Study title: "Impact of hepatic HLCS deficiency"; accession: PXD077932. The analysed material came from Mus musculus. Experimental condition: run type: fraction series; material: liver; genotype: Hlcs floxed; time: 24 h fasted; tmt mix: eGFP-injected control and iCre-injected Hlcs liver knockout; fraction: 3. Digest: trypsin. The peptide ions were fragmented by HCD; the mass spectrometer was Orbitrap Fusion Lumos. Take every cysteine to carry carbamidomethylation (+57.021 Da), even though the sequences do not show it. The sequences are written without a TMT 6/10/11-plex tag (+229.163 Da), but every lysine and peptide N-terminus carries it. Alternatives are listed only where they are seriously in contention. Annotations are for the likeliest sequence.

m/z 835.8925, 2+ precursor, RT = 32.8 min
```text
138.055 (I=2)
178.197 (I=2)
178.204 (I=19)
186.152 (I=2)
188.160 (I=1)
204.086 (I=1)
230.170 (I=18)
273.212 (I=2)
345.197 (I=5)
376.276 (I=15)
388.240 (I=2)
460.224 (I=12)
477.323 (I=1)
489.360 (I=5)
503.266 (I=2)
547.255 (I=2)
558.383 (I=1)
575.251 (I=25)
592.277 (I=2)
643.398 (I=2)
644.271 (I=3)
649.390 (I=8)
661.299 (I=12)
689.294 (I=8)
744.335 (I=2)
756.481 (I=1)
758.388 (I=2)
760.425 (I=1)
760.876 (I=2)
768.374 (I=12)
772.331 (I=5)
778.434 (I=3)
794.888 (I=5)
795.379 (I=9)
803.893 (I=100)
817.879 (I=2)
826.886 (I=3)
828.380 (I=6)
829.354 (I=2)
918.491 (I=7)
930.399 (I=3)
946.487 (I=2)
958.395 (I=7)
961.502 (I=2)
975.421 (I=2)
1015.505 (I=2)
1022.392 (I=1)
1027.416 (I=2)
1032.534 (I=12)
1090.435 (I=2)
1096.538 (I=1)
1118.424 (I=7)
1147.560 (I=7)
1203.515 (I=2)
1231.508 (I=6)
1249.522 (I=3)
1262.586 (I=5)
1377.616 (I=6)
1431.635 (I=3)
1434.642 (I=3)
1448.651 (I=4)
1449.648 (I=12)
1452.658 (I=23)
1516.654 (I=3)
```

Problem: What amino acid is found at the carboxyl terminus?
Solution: Lysine (K)

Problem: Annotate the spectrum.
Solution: 230.170 [whole tag] | 345.197 [b1] | 376.276 [y1] | 460.224 [b2] | 489.360 [y2] | 547.255 [a3] | 575.251 [b3] | 649.390 [y3] | 661.299 [a4] | 689.294 [b4] | 760.425 [y4-H2O] | 772.331 [b5-CH4SO] | 778.434 [y4] | 803.893 [precursor-CH4SO^2+] | 826.886 [precursor-H2O^2+] | 829.354 [b6-CH4SO] | 918.491 [y6-CH4SO] | 958.395 [b7-CH4SO] | 1022.392 [b7] | 1032.534 [y7-CH4SO] | 1096.538 [y7] | 1118.424 [b8-CH4SO] | 1147.560 [y8-CH4SO] | 1231.508 [b9-CH4SO] | 1262.586 [y9-CH4SO]

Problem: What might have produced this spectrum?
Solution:
* DDDNM(+15.99)GECLK: high